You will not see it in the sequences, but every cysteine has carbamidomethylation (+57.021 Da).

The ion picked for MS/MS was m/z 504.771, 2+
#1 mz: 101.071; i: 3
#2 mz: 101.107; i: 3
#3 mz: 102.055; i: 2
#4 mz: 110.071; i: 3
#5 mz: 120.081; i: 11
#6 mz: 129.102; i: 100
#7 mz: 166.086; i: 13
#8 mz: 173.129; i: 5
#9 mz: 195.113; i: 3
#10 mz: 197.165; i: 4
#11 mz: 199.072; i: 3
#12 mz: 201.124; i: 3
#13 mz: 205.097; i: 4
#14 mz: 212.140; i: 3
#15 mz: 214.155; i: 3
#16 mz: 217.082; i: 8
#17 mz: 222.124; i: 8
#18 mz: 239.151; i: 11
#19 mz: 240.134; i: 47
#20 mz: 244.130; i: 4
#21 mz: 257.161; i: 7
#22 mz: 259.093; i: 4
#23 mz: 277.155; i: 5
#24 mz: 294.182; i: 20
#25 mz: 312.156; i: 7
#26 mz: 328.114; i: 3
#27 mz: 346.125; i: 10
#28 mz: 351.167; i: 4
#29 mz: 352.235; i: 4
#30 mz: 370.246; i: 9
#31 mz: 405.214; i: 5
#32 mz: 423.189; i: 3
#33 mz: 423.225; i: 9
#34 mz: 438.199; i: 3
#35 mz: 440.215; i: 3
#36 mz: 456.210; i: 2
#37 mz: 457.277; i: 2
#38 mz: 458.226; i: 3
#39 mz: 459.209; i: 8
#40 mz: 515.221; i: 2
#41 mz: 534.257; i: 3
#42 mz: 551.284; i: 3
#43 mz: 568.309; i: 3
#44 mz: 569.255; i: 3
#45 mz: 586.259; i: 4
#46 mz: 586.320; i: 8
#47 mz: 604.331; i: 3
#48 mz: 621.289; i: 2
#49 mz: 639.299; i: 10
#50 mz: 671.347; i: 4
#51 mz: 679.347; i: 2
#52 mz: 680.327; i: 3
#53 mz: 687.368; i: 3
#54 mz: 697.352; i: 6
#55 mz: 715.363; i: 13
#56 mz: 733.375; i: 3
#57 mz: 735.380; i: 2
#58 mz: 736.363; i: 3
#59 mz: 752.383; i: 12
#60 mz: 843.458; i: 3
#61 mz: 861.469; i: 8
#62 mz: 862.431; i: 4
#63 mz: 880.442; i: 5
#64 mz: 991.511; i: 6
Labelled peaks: 166.086 y1+, 294.182 y2+, 423.225 y3+, 639.299 y5+, 752.383 y6+, 880.442 y7+, 257.161 b2+, 370.246 b3+, 457.277 b4+, 586.320 b5+, 715.363 b6+, 843.458 b7+, 277.155 y2-NH3+, 405.214 y3-H2O+, 534.257 y4-H2O+, 621.289 y5-H2O+, 862.431 y7-H2O+, 239.151 b2-H2O+, 240.134 b2-NH3+, 352.235 b3-H2O+, 568.309 b5-H2O+, 697.352 b6-H2O+, 101.107 a1+, 687.368 a6+, 173.129 int(LS-CO), 199.072 int(SE-H2O), 201.124 int(LS), 217.082 int(SE), 259.093 int(EE), 328.114 int(SEE-H2O), 346.125 int(SEE), 458.226 int(QLSE), 459.209 int(LSEE), 101.071 Q immonium, 102.055 E immonium, 120.081 F immonium
Plausible peptides:
  KQLSEEKF, near certain
Calculated mass: 1007.5288 Da
Bond coverage: 7 of 7
Protein: Probable 26S proteasome regulatory subunit 10B (rpt-4, O17071)
Location: 79-86
Protein's organism: Caenorhabditis elegans
Precursor neutral mass: 1007.527 Da
Residues whose order the peaks leave open: none

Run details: The sample originates from Caenorhabditis elegans. Conditions of this sample: strain: syp-4::ha(ie29); gfp::cosa-1(meIs8); genotype: HA-tagged SYP-4, GFP-tagged COSA-1; material: meiotic nuclei from germline; time: young adult (48 hours after L1); medium: peptone-enriched nematode growth medium with E. coli OP50; treatment: bait: anti-HA antibody (SYP-4::HA); extract: anti-HA immunoprecipitation, in-gel digestion. The digest was prepared with chymotrypsin.